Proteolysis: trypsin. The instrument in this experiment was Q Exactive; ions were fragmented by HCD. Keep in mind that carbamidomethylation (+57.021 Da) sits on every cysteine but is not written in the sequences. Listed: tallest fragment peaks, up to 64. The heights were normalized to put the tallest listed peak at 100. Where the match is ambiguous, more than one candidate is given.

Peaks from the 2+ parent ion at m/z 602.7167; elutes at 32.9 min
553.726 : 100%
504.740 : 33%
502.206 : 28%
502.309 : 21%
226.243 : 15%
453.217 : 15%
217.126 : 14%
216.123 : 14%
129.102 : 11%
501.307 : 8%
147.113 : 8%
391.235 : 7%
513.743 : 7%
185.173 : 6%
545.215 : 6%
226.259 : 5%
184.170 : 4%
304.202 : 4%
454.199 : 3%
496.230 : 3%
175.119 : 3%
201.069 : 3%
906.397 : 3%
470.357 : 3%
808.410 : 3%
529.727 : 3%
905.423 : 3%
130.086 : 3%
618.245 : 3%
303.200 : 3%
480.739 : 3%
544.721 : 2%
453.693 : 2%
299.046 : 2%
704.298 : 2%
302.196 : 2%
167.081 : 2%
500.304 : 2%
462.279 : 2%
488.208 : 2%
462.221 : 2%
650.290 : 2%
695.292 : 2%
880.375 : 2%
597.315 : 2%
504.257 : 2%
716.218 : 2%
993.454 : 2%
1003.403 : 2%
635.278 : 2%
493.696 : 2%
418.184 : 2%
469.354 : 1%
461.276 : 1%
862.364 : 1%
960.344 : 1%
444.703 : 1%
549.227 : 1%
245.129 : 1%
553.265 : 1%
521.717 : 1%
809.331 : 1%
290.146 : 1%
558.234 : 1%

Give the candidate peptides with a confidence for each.
MS[Phospho]PNHS[Phospho]PFK
ID confidence: firm
Alternatives: none close

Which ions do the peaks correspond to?
y(1)-H2O: 129.102
y(1)-NH3: 130.086
y(1): 147.113
b(2)-H3PO4: 201.069
b(2): 299.046
y(3): 391.235
y(7)++: 453.693
y(8)-H3PO4++: 488.208
b(5)-H3PO4: 549.227
precursor-H3PO4++: 553.726
y(4): 558.234
y(5)-H3PO4: 597.315
y(5): 695.292
b(6)-H3PO4: 716.218
y(7)-H3PO4: 808.410
y(6): 809.331
y(7): 906.397
b(8)-H3PO4: 960.344

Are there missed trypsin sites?
None present.